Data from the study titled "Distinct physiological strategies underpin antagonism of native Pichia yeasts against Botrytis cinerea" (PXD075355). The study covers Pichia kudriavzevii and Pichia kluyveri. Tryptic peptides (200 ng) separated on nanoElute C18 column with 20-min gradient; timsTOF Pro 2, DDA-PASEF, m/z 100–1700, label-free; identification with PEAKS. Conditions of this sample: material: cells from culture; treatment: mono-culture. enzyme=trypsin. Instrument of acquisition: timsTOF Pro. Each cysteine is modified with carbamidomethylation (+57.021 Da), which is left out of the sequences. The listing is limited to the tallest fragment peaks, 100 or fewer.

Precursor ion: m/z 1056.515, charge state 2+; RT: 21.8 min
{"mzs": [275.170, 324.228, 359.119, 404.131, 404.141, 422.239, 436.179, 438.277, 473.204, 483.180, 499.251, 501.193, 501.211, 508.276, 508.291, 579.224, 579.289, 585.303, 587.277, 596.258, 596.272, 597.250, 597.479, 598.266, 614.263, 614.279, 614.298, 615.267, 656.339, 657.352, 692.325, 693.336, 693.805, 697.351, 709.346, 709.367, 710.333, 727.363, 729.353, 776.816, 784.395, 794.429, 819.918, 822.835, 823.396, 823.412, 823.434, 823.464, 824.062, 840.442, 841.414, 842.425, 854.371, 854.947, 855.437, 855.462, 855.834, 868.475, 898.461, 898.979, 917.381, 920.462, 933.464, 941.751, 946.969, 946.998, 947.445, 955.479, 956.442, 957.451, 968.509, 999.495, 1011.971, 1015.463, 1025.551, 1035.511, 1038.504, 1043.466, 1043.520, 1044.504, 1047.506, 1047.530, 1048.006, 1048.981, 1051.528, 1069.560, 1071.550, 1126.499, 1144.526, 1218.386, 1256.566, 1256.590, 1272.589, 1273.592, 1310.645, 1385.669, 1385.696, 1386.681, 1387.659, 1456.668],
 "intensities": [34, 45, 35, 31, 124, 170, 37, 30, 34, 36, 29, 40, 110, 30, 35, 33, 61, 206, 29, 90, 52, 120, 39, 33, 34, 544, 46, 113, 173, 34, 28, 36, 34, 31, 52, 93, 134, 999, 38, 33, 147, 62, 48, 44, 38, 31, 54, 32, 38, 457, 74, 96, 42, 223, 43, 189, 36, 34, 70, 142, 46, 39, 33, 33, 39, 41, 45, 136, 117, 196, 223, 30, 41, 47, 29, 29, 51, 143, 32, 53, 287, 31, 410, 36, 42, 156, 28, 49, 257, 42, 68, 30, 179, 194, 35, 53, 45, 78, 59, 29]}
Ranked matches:
1) DSNSPIILQTSN(+0.98)GGAAYFAGK (confidence 98%)
Bonds covered: 17 of 20
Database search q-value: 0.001
Organism: Pichia kluyveri
Annotated peaks: 275.170 is y(3), 324.228 is internal-PII, 404.141 is b(4), 422.239 is y(4), 483.180 is b(5)-H2O, 501.193 is b(5), 585.303 is y(5), 596.272 is b(6)-H2O, 597.250 is b(6)-NH3, 614.279 is b(6), 656.339 is y(6), 693.336 is y(14)(2+), 709.346 is b(7)-H2O, 710.333 is b(7)-NH3, 727.363 is b(7), 784.395 is y(8), 823.412 is b(8)-NH3, 840.442 is b(8), 841.414 is y(9), 854.947 is y(17)(2+), 898.461 is y(18)(2+), 946.969 is y(19)-NH3(2+), 955.479 is y(19)(2+), 956.442 is y(10), 968.509 is b(9), 1043.466 is y(11), 1047.506 is precursor-H2O(2+), 1048.006 is precursor-NH3(2+), 1051.528 is b(10)-H2O, 1069.560 is b(10), 1126.499 is y(12)-H2O, 1144.526 is y(12), 1272.589 is y(13), 1273.592 is y(13) isotope, 1385.669 is b(14), 1386.681 is b(14) isotope, 1456.668 is b(15)